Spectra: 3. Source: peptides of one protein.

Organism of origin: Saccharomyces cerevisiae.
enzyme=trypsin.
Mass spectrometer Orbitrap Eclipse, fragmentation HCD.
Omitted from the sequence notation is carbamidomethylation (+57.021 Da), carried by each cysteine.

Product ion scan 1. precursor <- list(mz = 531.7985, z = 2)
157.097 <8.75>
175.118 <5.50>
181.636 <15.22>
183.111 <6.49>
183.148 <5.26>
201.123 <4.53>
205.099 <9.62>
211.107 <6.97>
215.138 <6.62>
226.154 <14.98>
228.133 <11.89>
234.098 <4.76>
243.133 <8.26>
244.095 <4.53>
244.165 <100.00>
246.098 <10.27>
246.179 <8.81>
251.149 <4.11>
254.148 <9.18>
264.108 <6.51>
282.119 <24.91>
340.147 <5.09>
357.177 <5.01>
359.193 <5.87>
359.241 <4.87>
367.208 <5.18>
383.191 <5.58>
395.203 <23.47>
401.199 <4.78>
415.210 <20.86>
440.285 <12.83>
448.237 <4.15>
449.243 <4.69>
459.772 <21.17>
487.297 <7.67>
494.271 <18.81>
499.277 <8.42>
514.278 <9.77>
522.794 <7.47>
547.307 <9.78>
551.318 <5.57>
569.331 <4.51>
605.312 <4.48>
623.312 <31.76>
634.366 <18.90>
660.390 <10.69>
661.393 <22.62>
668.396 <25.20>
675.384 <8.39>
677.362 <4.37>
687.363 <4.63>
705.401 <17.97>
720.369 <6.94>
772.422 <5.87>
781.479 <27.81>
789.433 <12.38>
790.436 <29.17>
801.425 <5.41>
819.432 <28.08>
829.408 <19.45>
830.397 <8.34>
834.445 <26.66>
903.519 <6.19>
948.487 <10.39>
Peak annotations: y2-H2O 226.15 | y2 244.17 | internal-HL 251.15 | b3-H2O 264.11 | b3 282.12 | a4 367.21 | b4 395.20 | y4 440.29 | y8^2+ 459.77 | b5 494.27 | parent-H2O^2+ 522.79 | y5-H2O 551.32 | y5 569.33 | b6 623.31 | y6 668.40 | b7 720.37 | y7 781.48 | b8-H2O 801.43 | b8 819.43
Candidate peptides:
* GSHLVEPVPK - 0.99

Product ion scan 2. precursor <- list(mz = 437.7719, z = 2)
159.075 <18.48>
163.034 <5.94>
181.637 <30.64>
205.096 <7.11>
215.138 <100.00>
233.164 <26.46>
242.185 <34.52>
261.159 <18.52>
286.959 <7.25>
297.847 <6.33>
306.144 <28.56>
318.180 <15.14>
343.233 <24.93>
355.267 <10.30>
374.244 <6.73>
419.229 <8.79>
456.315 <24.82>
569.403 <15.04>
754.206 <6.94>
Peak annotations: b2 159.08 | internal-GF 205.10 | y2 215.14 | internal-FI-CO 233.16 | internal-LK 242.19 | internal-FI 261.16 | b3 306.14 | internal-GFI 318.18 | y3 343.23 | internal-ILK 355.27 | internal-FIL 374.24 | b4 419.23 | y4 456.32 | y5 569.40
Candidate peptides:
* TGFILKPV - 0.99

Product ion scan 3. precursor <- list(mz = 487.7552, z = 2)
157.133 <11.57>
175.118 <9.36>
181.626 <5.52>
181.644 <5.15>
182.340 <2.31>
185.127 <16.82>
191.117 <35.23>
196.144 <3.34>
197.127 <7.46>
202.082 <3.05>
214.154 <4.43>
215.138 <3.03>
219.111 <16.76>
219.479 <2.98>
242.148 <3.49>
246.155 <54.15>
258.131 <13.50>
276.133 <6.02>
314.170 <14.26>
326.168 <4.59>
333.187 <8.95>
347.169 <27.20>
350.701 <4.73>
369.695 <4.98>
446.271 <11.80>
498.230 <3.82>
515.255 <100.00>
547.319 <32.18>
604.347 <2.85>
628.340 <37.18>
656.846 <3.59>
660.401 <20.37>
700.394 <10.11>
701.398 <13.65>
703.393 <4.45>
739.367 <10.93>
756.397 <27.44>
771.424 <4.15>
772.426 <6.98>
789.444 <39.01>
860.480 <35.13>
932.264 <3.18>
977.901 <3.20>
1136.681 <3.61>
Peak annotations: y1 175.12 | a2 191.12 | internal-QL-CO 214.15 | b2 219.11 | internal-QL 242.15 | y2 246.16 | y5^2+ 258.13 | internal-FQ 276.13 | b3 347.17 | y7-H2O^2+ 369.70 | y5-NH3 498.23 | y5 515.26 | y6 628.34 | y7-NH3 739.37 | y7 756.40
Candidate peptides:
* AFQLPGDAR - 0.99

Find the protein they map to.
Vacuolar transporter chaperone complex subunit 4 (VTC4, P47075).

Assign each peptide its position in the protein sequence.
TGFILKPV (138-145), AFQLPGDAR (363-371), GSHLVEPVPK (446-455).

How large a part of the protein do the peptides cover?
The covered part amounts to 27 of 721 residues (4%).